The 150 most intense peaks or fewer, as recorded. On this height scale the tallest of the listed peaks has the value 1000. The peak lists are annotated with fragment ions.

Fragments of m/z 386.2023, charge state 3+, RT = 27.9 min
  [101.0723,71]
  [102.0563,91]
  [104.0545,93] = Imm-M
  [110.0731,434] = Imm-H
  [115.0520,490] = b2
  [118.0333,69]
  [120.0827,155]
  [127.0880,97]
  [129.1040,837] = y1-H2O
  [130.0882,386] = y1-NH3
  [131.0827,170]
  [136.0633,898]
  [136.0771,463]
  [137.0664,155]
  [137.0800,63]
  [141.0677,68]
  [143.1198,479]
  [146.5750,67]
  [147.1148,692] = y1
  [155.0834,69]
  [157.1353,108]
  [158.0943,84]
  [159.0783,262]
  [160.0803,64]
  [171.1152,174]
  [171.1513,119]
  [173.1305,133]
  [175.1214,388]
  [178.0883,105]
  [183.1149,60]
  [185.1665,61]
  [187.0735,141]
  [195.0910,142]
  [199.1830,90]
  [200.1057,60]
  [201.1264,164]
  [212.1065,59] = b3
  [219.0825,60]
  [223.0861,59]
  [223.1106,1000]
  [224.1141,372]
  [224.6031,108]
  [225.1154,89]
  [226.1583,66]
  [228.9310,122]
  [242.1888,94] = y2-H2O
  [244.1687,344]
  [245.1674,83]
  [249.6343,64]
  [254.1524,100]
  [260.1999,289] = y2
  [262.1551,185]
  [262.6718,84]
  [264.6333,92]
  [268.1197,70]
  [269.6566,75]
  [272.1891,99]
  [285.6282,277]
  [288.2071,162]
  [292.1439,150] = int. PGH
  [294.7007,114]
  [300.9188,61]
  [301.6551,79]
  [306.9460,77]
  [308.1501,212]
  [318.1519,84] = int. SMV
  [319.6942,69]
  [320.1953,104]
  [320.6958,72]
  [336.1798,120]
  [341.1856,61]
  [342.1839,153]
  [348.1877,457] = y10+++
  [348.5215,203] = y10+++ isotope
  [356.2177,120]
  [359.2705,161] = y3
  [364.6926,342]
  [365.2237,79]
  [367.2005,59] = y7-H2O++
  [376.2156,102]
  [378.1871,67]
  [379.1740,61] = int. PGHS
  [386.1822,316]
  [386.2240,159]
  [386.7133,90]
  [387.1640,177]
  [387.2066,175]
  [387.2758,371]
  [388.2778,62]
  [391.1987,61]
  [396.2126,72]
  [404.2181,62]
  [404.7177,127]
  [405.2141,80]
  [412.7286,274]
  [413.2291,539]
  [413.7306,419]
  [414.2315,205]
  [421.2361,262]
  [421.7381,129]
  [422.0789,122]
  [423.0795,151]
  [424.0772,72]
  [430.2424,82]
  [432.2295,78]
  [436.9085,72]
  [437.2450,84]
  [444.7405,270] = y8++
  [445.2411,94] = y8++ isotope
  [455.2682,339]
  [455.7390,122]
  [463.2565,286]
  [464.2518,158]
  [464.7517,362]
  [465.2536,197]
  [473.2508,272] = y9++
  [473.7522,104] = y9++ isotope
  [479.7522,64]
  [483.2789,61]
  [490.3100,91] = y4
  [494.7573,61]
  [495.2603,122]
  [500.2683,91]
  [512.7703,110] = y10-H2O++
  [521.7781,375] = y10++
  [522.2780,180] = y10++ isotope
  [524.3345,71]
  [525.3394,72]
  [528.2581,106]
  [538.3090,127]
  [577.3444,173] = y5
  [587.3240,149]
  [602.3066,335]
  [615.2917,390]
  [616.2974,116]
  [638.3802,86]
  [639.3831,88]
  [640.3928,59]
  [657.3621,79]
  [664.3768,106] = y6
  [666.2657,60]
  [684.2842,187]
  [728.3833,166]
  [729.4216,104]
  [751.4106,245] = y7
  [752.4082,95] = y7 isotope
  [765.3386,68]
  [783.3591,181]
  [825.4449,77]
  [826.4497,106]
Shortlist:
- GGPGHSSSMVIK (prob. 99%)
Chemical formula: C48H81N15O16S
Theoretical neutral mass: 1155.5706 Da
Explained intensity: 26%
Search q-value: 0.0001
Source protein: Ferredoxin--NADP reductase (KII88_02190, A0AB35FYE9)
Residues: 320-331
Organism: Leuconostoc gelidum
Precursor neutral mass: 1155.585 Da
Order not fixed by the main ion series: none

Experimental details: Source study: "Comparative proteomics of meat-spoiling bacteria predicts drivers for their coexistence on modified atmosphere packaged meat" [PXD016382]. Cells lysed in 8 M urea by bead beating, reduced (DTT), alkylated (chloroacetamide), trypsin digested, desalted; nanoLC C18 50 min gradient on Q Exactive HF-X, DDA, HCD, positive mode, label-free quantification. Experimental condition: material: bacterial cells; medium: meat simulation medium; time: exponential growth phase. Digest: trypsin. The instrument was Q Exactive HF-X, and the fragmentation method was HCD.